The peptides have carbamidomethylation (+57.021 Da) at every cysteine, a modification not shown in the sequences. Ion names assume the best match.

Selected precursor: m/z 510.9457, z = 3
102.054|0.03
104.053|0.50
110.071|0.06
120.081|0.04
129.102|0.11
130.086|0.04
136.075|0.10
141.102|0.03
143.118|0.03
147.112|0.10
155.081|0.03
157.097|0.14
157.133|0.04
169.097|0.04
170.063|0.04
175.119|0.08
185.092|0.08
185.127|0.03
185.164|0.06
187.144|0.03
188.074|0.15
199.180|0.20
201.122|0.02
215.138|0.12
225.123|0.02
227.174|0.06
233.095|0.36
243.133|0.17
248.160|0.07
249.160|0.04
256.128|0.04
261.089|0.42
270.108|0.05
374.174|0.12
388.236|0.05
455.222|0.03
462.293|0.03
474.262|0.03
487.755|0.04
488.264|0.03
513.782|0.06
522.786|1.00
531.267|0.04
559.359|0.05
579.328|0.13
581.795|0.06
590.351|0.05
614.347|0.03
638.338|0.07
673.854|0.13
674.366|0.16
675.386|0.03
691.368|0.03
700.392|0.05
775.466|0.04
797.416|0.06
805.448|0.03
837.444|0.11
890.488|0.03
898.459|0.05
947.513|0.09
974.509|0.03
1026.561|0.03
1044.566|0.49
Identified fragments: 147.112: y1 +K, 248.160: y2 +T, 462.293: y4 +TL, 590.351: y5 +Q, 775.466: y7 +GK, 388.236: y7++, 890.488: y8 +D, 947.513: y9 +G, 474.262: y9++, 1044.566: y10 +P, 522.786: y10++, 579.328: y11++ +I, 700.392: y13++ +EI, 261.089: b2 +ME, 374.174: b3 +I, 129.102: y1-H2O, 130.086: y1-NH3, 1026.561: y10-H2O, 513.782: y10-H2O++, 233.095: a2, 155.081: internal PG, 187.144: internal TL-CO, 199.180: internal II-CO, 215.138: internal TL, 225.123: internal EI-H2O, 227.174: internal II, 243.133: internal EI, 270.108: internal PGD, 455.222: internal PGDGK, 102.054: E immonium, 104.053: M immonium
Leading candidate: MEIIPGDGKQTLTK
Certainty: 0.99
Modified residues: none | Explained intensity: 70% | Bond coverage: 11 of 13 | Neutral mass: 1529.815 Da

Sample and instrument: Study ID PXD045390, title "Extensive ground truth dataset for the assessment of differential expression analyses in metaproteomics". Cleaved with trypsin. The peptide ions were fragmented by HCD; the mass spectrometer was Orbitrap Exploris 480.